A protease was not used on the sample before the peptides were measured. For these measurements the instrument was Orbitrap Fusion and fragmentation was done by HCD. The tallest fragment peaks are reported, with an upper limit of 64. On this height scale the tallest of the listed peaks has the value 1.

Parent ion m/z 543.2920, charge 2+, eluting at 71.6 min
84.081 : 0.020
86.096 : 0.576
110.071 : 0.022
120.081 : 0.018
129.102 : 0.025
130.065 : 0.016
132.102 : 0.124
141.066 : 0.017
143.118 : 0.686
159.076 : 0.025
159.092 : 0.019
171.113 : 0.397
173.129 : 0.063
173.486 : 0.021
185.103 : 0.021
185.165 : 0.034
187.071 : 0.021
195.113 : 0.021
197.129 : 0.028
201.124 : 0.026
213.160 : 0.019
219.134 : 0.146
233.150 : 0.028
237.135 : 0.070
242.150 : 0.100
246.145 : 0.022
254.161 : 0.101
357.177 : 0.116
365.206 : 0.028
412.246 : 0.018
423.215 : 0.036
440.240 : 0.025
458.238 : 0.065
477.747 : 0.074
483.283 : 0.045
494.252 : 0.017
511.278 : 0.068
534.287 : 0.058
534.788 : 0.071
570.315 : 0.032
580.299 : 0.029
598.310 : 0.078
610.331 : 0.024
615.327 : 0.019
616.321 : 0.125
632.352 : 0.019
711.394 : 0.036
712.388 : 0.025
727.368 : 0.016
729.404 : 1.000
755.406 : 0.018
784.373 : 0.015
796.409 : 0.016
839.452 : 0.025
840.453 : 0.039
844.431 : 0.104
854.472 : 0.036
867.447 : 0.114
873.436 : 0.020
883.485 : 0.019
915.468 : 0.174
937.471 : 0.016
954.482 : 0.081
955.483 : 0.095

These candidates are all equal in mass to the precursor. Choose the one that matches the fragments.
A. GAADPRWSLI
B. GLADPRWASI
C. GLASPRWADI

It is B, GLADPRWASI.

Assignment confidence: 99%
Fragment ions:
immonium L/I 86.096
y1 132.102
internal AS-H2O 141.066
a2 143.118
internal AS 159.076
immonium W 159.092
b2 171.113
internal AD 187.071
y2-H2O 201.124
y2 219.134
b3 242.150
internal PR 254.161
b4 357.177
y6^2+ 365.206
internal PRW 440.240
y8^2+ 458.238
b9^2+ 477.747
internal PRWA 511.278
prec-H2O^2+ 534.287
prec-H2O^2+ iso1 534.788
internal PRWAS 598.310
b6 610.331
y5-NH3 615.327
y5 632.352
y6-H2O 711.394
y6 729.404
b7 796.409
a8 839.452
y7 844.431
b8 867.447
y8 915.468
b9 954.482
b9 iso1 955.483